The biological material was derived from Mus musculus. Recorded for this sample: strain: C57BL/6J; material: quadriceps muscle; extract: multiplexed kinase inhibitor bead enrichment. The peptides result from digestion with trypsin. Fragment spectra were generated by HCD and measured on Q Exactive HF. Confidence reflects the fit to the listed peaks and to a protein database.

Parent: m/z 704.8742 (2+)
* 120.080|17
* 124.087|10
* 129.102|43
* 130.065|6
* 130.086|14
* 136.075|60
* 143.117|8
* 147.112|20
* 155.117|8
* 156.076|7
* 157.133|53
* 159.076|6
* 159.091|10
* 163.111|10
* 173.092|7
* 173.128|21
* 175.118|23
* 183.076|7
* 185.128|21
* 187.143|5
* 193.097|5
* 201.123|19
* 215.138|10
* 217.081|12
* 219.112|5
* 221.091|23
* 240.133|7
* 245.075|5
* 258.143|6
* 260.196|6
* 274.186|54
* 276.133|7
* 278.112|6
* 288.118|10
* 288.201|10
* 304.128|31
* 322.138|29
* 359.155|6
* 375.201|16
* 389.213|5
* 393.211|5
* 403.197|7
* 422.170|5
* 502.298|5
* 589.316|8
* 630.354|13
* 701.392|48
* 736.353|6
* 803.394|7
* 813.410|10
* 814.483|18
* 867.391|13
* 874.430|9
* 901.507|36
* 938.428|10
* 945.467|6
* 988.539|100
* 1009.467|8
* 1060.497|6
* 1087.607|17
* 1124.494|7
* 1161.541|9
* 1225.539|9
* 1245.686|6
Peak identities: y1 = 175.118 | y2 = 274.186 | y3 = 389.213 | y4 = 502.298 | y5 = 630.354 | y6 = 701.392 | y7 = 814.483 | y8 = 901.507 | y9 = 988.539 | y10 = 1087.607 | y12 = 1245.686 | b2 = 221.091 | b3 = 322.138 | b3-H2O = 304.128 | b4-H2O = 403.197 | a2 = 193.097 | int. GT = 159.076 | int. TV-CO = 173.128 | int. TV = 201.123 | int. GTV-H2O = 240.133 | int. GTV = 258.143 | Y immonium = 136.075
Suggested sequence: YGTVSSIAQLDVR
Certainty: 99%
Modifications: none
Mass error: -1.4 ppm
Intensity explained: 54%
Organism: Mus musculus
Looks chimeric with: AITDAAMM(+15.99)AEELK [z=2] - y1 = 147.112 | b2 = 185.128 | y2 = 260.196 | y5 = 589.316 | y6 = 736.353 | y7 = 867.391 | y8 = 938.428 | y9 = 1009.467 | y10 = 1124.494 | y11 = 1225.539